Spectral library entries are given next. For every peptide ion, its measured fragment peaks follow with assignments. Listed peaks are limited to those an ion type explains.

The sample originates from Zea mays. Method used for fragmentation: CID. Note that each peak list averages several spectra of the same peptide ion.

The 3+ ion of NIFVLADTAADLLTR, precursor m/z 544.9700
200.134 (I=80) a2
389.246 (I=119) y3
474.262 (I=248) b4
502.324 (I=425) y4
587.347 (I=139) b5
617.353 (I=556) y5
671.366 (I=54) y6-NH3
688.389 (I=999) y6
689.381 (I=249) y6 M+1
759.422 (I=338) y7
860.471 (I=262) y8
957.491 (I=52) y9-H2O
975.506 (I=177) y9
1028.524 (I=40) y10-H2O
1046.534 (I=145) y10
1141.600 (I=55) y11-H2O
1159.600 (I=41) y11
P(correct): 99%

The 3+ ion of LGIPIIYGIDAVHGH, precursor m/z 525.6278
284.190 (I=145) b3
350.151 (I=345) y3
381.249 (I=363) b4
449.198 (I=198) YGID internal
487.285 (I=127) PIIY internal
494.323 (I=226) b5
520.256 (I=290) y5
544.306 (I=250) PIIYG internal
635.280 (I=796) y6
646.337 (I=234) y12++
748.361 (I=132) y7
805.382 (I=987) y8
968.446 (I=999) y9
1081.530 (I=464) y10
P(correct): 99%

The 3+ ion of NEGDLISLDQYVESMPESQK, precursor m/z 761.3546
416.132 (I=154) b4
512.195 (I=85) b5-NH3
517.737 (I=112) y9++
529.215 (I=216) b5
588.290 (I=999) y5
599.273 (I=79) y10++
625.281 (I=149) b6-NH3
642.300 (I=430) b6
711.317 (I=122) b7-H2O
719.329 (I=276) y6
729.329 (I=128) b7
806.359 (I=646) y7
825.395 (I=99) b8-NH3
842.414 (I=125) b8
917.388 (I=120) y8-H2O
935.400 (I=814) y8
957.444 (I=100) b9
1034.470 (I=339) y9
1085.496 (I=255) b10
1197.525 (I=117) y10
1248.563 (I=110) b11
P(correct): 99%

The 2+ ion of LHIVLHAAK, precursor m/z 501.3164
251.147 (I=320) b2
364.228 (I=182) b3
408.224 (I=141) y4-H2O
421.252 (I=157) VLHA internal
426.239 (I=537) y4
444.769 (I=258) y8++
539.331 (I=227) y5
540.328 (I=109) y5 M+1
576.375 (I=96) b5
638.387 (I=514) y6
713.434 (I=62) b6
751.476 (I=999) y7
784.473 (I=92) b7
888.531 (I=67) y8
P(correct): 99%

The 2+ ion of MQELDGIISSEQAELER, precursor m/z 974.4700
389.141 (I=307) b3
417.239 (I=289) y3
486.213 (I=114) QELD internal
502.227 (I=171) b4
546.275 (I=186) y4
547.287 (I=134) y4 M+1
617.252 (I=288) b5
617.321 (I=142) y5
674.273 (I=350) b6
745.381 (I=143) y6
759.365 (I=340) a7
769.339 (I=194) b7-H2O
787.353 (I=999) b7
844.919 (I=127) y15++
900.436 (I=572) b8
961.447 (I=273) y8
965.959 (I=408) p-NH3++
987.455 (I=114) b9
1048.474 (I=962) y9
1161.560 (I=684) y10
1185.522 (I=240) b11-H2O
1446.712 (I=121) y13
P(correct): 99%

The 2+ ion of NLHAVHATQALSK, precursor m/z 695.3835
200.134 (I=167) a2
347.173 (I=163) b3-H2O
365.185 (I=521) b3
408.226 (I=116) a4
418.259 (I=183) y4
436.222 (I=431) b4
486.746 (I=242) b9++
507.297 (I=133) a5
522.266 (I=271) b10++
522.768 (I=315) b10++ M+1
535.289 (I=334) b5
581.810 (I=999) y11++
622.320 (I=251) b12++
647.362 (I=208) y6
672.351 (I=309) b6
686.367 (I=259) p-H2O++
686.862 (I=455) p-NH3++
718.398 (I=386) y7
743.380 (I=166) b7
844.432 (I=134) b8
855.454 (I=947) y8
954.521 (I=469) y9
972.494 (I=86) b9
1025.557 (I=629) y10
1043.527 (I=157) b10
1044.523 (I=177) b10 M+1
1128.618 (I=39) a11
1156.605 (I=152) b11
P(correct): 99%